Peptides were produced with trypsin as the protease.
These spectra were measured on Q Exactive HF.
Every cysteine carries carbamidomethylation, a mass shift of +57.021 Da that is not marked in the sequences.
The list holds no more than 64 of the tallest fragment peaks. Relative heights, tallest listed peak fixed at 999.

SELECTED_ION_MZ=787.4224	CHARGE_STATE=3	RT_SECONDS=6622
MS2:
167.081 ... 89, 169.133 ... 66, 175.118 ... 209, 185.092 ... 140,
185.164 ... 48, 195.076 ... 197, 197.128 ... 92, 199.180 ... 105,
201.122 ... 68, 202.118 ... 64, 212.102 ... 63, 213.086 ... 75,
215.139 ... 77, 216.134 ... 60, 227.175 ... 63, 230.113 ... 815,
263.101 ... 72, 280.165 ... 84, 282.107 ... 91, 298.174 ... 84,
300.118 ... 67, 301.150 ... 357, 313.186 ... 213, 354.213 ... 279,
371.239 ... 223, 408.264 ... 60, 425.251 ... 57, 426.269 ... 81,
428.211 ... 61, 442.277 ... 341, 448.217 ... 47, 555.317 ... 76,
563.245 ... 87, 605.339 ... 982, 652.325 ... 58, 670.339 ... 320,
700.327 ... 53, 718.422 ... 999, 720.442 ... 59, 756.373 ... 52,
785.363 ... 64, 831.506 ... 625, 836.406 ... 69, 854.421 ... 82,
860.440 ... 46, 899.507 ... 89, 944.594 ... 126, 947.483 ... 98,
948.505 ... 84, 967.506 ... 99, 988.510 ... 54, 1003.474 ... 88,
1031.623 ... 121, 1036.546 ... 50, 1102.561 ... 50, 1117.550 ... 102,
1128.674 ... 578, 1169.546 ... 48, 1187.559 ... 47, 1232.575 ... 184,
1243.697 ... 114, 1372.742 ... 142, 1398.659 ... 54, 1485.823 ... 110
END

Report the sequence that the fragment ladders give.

For precursor m/z 787.4224 and charge 3+: neutral mass 2359.245 Da.

The y ions, taken from the C-terminus, build up from water plus a proton (19.018):
y1 175.118: +156.100 = R
y3 371.239: +196.121 = perhaps P + V (order unknown)
y4 442.277: +71.038 = A
y5 605.339: +163.062 = Y
y6 718.422: +113.083 = L/I
y7 831.506: +113.084 = L/I
y8 944.594: +113.088 = L/I
y9 1031.623: +87.029 = S
y10 1128.674: +97.051 = P
y11 1243.697: +115.023 = D
y12 1372.742: +129.045 = E
y13 1485.823: +113.081 = L/I
From the last y ion up to MH+: 874.43 = unidentified residues

b ladder, starting at 1.007 for a proton, read from the N-terminus:
b2 230.113: +229.106 = perhaps Q + T (order unknown)
b3 301.150: +71.037 = A
b4 448.217: +147.067 = F
b5 563.245: +115.028 = D
b? 988.510: +425.265 = unidentified residues
b? 1117.550: +129.040 = E
b? 1232.575: +115.025 = D

The complement of y 1485.823 lies 312.19 from b 563.245: maybe R + R

Reading, N- to C-terminus: <gap 229.106>AFD<gap 312.19>LEDPSLLLYA<gap 196.121>R (unresolved stretches are given as masses). L stands for leucine or isoleucine, which have the same mass.

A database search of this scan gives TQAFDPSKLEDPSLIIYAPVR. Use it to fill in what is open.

Gap 229.106 -> TQ (229.106)
Gap 312.19 -> PSK (312.180)
Gap 196.121 -> PV (196.121)
Calculated mass 2359.242 Da; observed 2359.245 Da.

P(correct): 99%
Peak identities: internal-PS-H2O 167.081; internal-PV-CO 169.133; y1 175.118; internal-PS 185.092; internal-PV 197.128; internal-LI-CO 199.180; internal-SL 201.122; a2 202.118; b2-H2O 212.102; b2-NH3 213.086; internal-SK 216.134; internal-LI 227.175; b2 230.113; internal-FD 263.101; internal-PSL-H2O 280.165; internal-DPS-H2O 282.107; internal-PSL 298.174; internal-DPS 300.118; b3 301.150; internal-PSK 313.186; y3-NH3 354.213; y3 371.239; y4-NH3 425.251; internal-PSKL 426.269; internal-DPSK 428.211; y4 442.277; b4 448.217; b5 563.245; y5 605.339; internal-PSKLED 670.339; b13-NH3^2+ 700.327; y6 718.422; b14-H2O^2+ 756.373; y7 831.506; y16^2+ 899.507; y8 944.594; y17-NH3^2+ 948.505; b9 988.510; y9 1031.623; b10 1117.550; y10 1128.674; b11 1232.575; y11 1243.697; y12 1372.742; b13-H2O 1398.659; y13 1485.823